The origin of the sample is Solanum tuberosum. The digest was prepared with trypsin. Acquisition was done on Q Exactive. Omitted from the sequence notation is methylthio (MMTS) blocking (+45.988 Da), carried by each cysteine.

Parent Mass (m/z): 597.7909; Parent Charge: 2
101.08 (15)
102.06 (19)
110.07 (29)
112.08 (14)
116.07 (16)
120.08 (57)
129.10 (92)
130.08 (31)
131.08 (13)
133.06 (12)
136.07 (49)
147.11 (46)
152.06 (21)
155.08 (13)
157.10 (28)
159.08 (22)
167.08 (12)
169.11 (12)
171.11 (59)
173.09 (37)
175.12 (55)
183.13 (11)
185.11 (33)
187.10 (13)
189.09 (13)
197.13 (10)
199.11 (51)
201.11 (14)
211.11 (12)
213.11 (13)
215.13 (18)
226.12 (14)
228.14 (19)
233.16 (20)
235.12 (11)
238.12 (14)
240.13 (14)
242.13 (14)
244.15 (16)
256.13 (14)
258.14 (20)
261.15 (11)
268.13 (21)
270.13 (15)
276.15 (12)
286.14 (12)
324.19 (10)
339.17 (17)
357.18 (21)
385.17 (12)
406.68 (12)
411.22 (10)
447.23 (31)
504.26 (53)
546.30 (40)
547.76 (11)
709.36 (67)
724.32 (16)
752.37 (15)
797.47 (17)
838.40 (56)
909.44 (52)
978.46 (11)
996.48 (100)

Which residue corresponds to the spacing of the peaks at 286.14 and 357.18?
Observed 71.04, residue mass 71.04, matched to alanine (A).

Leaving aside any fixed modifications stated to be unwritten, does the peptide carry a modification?
No, nothing to report.

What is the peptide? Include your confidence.
TPSAEYVNASR
Estimated confidence: 0.99

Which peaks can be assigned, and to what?
171.11 -> a2 | 175.12 -> y1 | 199.11 -> b2 | 238.12 -> int. PSA-H2O | 244.15 -> y2-H2O | 256.13 -> int. PSA | 258.14 -> a3 | 268.13 -> b3-H2O | 286.14 -> b3 | 357.18 -> b4 | 385.17 -> int. PSAE | 447.23 -> y4 | 546.30 -> y5 | 709.36 -> y6 | 838.40 -> y7 | 909.44 -> y8 | 978.46 -> y9-H2O | 996.48 -> y9

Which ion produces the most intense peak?
m/z 996.48 corresponds to y9, i.e. the last 9 residues (SAEYVNASR), charge 1+.

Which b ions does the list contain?
b2, b3 and b4.